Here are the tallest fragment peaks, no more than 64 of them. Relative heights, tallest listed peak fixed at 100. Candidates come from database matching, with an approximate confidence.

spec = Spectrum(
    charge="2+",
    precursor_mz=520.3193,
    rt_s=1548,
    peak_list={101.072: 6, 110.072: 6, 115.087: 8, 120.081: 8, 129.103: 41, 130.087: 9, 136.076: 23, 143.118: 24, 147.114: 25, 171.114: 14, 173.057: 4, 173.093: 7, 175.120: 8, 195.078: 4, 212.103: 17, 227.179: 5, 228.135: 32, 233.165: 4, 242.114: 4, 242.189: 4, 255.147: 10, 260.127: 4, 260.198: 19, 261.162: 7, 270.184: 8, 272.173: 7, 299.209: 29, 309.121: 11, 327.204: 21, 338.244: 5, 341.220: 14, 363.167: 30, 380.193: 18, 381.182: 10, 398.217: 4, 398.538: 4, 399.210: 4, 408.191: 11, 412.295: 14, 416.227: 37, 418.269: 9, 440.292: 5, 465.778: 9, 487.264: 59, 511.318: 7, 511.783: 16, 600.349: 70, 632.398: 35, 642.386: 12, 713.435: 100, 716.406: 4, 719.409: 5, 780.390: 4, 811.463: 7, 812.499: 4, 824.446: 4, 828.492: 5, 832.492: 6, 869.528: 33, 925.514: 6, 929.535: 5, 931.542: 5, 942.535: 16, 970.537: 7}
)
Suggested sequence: GLGVLLAGSPR [confident, 99%]
Theoretical neutral mass: 1038.6186 Da
Matched intensity: 52%
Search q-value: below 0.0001
Source protein: Calcium-transporting ATPase (DEACI_1038, A0A8S0Y282)
Residues: 304-314
Order taken from the database: G1-L2, G8-S9
Peak labels: 143.118 = a2+ | 171.114 = b2+ | 175.120 = y1+ | 227.179 = internal LL | 228.135 = b3+ | 242.114 = internal GSP | 255.147 = y2-NH3+ | 270.184 = internal LGV | 272.173 = y2+ | 299.209 = a4+ | 327.204 = b4+ | 398.217 = y4-H2O+ | 412.295 = a5+ | 416.227 = y4+ | 440.292 = b5+ | 487.264 = y5+ | 511.318 = parent-H2O++ | 600.349 = y6+ | 713.435 = y7+ | 812.499 = y8+ | 869.528 = y9+

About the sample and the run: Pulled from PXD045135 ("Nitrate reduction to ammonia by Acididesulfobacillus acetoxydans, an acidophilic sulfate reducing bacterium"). The sample was prepared from Acididesulfobacillus acetoxydans. Experimental condition: strain: DSM 29876; material: cells; medium: anoxic basal medium with glycerol and yeast extract; time: mid-exponential phase; treatment: nitrate as electron acceptor (20 mM nitrate). Protease for the digest: trypsin. The fragmentation method was HCD, and the measurements were made on Orbitrap Exploris 480.